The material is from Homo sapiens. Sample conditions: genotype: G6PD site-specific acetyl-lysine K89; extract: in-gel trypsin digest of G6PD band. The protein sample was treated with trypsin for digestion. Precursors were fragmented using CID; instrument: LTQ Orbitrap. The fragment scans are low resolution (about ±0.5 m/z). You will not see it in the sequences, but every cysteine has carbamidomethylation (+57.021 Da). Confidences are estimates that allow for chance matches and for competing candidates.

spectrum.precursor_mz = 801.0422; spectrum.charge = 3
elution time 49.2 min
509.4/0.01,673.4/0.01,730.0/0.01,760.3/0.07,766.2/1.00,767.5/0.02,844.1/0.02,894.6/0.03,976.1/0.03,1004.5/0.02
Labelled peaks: no ion series assigned
Top candidate: no confident match